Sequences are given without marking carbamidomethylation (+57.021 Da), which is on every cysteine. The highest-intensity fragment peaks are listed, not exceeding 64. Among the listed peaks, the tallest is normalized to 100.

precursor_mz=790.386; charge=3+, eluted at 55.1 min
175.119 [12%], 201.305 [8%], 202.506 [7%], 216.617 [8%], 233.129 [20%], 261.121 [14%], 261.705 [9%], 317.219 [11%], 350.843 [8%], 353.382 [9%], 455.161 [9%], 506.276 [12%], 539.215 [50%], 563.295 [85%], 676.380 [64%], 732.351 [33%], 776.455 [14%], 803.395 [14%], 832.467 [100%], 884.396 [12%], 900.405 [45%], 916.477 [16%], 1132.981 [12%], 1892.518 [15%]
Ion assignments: 175.12 [y1], 233.13 [PY-CO internal], 261.12 [PY internal], 506.28 [y4], 539.22 [PYYD internal], 563.30 [y5], 676.38 [y6], 832.47 [y8], 900.41 [b8]
First choice: DKLNDNEAPYYDVGVIGSIMR
Confidence: 0.90
Mods: none
Molecular formula: C103H161N27O35S
Theoretical neutral mass: 2368.1369 Da
Matched intensity: 69%
Measured neutral mass: 2368.136 Da
Residues the ladder does not order: D1-A8, P9-V13, G14-V15, S18-M20

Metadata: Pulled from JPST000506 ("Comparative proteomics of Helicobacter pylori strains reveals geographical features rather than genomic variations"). The sample: organism: Helicobacter pylori. Proteins were cut into peptides with trypsin.